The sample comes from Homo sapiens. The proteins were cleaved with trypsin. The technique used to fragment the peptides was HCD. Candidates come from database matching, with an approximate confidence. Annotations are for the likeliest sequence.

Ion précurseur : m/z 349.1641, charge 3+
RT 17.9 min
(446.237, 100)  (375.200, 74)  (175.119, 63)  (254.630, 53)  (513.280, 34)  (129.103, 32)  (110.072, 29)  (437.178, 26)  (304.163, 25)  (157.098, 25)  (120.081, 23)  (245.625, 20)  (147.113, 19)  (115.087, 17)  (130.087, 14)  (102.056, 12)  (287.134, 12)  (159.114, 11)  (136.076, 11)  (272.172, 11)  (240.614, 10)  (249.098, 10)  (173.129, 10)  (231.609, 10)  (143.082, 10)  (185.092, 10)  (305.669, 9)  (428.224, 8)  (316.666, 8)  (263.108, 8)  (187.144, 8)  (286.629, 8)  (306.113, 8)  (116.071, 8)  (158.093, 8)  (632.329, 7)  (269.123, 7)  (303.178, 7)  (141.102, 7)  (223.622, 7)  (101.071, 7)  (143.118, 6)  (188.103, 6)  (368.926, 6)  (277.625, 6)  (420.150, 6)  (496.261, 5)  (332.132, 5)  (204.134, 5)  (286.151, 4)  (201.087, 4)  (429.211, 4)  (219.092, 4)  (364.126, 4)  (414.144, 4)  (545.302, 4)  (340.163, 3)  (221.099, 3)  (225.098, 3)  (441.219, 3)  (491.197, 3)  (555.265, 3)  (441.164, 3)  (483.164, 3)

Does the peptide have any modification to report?
Yes, it bears oxidation on M1.

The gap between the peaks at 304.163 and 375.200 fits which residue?
The separation is 71.037, consistent with alanine (A) at residue mass 71.037.

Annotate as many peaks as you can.
- y1, 175.119
- y2, 304.163
- y3, 375.200
- y3^2, 188.103
- y4, 446.237
- y4^2, 223.622
- y5, 545.302
- y6, 632.329
- b3, 414.144
- y1-17, 158.093
- y2-18, 286.151
- y2-17, 287.134
- y4-18, 428.224
- y4-17, 429.211
- b4-64, 437.178
- b4-18, 483.164
- int(AA-28), 115.087
- int(AA), 143.082
- int(AE), 201.087
- int(HS), 225.098
- imm E, 102.056
- imm H, 110.072

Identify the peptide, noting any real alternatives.
1. M(ox)EHSVAAER (0.99)

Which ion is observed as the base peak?
The ion observed at m/z 446.237 is y4. It represents the last 4 residues (AAER), charge 1+.